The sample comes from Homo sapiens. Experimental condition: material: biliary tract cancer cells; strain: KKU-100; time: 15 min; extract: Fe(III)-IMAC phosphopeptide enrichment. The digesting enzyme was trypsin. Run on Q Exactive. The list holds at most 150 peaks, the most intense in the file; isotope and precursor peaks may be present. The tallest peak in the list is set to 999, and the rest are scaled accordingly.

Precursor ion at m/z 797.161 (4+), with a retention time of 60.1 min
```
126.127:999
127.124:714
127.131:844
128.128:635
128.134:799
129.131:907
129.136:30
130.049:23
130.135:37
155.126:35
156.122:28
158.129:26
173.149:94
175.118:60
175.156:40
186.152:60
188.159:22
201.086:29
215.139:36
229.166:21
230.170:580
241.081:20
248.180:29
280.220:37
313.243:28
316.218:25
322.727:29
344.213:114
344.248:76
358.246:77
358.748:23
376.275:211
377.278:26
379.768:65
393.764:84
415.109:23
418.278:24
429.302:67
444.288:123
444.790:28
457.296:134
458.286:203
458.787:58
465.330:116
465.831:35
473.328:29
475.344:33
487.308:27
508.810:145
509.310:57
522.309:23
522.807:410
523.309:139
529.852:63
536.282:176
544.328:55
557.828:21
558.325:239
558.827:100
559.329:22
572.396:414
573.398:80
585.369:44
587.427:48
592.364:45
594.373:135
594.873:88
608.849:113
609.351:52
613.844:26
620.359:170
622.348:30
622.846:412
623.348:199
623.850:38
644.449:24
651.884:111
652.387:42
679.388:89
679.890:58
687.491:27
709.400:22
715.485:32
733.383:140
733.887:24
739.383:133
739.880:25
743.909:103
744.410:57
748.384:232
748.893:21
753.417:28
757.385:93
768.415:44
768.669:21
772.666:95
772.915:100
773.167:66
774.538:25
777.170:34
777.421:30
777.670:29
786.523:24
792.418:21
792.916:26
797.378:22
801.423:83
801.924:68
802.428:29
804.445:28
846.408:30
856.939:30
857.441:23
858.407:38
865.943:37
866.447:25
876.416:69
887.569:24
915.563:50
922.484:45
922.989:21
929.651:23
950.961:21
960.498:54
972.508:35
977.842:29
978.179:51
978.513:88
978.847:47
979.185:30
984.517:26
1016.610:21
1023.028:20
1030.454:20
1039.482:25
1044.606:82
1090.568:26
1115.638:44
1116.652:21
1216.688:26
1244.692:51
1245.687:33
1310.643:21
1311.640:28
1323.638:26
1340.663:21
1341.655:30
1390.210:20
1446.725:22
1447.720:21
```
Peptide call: [+229.1629]-K[+229.1629]GAAEEAELEDS[+79.9663]DDEEK[+229.1629]PVK[+229.1629]
Confidence: very strong, 99%
Next best: -
Mods: a TMT 6/10/11-plex tag on the N-terminus, a TMT 6/10/11-plex tag on K1, phosphorylation on S12, a TMT 6/10/11-plex tag on K17 and a TMT 6/10/11-plex tag on K20
Formula: C122[13C]16H226N27[15N]4O51P
Monoisotopic mass: 3184.6200 Da
Explained intensity: 73%
From protein: Tuftelin-interacting protein 11 (TFIP11, Q9UBB9)
Location: 87-106
Species: Homo sapiens
Precursor neutral mass: 3184.615 Da
Peak assignments: {"126.13": "reporter", "127.12": "reporter", "127.13": "reporter", "128.13": "reporter", "128.13": "reporter", "129.13": "reporter", "129.14": "reporter", "130.14": "reporter", "201.09": "int(AE)", "230.17": "intact tag", "322.73": "b2++", "358.25": "b3++", "358.75": "b3++ M+1", "376.28": "y1", "377.28": "y1 M+1", "393.76": "b4++", "458.29": "b5++", "458.79": "b5++ M+1", "465.33": "y4++", "465.83": "y4++ M+1", "475.34": "y2", "487.31": "int(EK[+229.1629])", "522.81": "b6++", "523.31": "b6++ M+1", "529.85": "y5++", "558.33": "b7++", "558.83": "b7++ M+1", "559.33": "b7++ M+2", "572.40": "y3", "573.40": "y3 M+1", "585.37": "y6-H2O++", "587.43": "b1", "594.37": "y6++", "594.87": "y6++ M+1", "613.84": "b8-H2O++", "622.85": "b8++", "623.35": "b8++ M+1", "623.85": "b8++ M+2", "644.45": "b2", "651.88": "y7++", "652.39": "y7++ M+1", "679.39": "b9++", "679.89": "b9++ M+1", "687.49": "a3", "709.40": "y8++", "715.49": "b3", "743.91": "b10++", "744.41": "b10++ M+1", "772.67": "p-H3PO4++++", "772.92": "p-H3PO4++++ M+1", "773.17": "p-H3PO4++++ M+2", "786.52": "b4", "792.42": "b11-H2O++", "792.92": "b11-H2O++ M+1", "801.42": "b11++", "801.92": "b11++ M+1", "802.43": "b11++ M+2", "865.94": "y11-H3PO4++", "866.45": "y11-H3PO4++ M+1", "876.42": "b12-NH3++", "887.57": "a5", "915.56": "b5", "922.48": "y12-H3PO4++", "922.99": "y12-H3PO4++ M+1", "929.65": "y4", "950.96": "b14-H3PO4++", "1016.61": "a6", "1044.61": "b6", "1115.64": "b7", "1216.69": "a8", "1244.69": "b8", "1245.69": "b8 M+1"}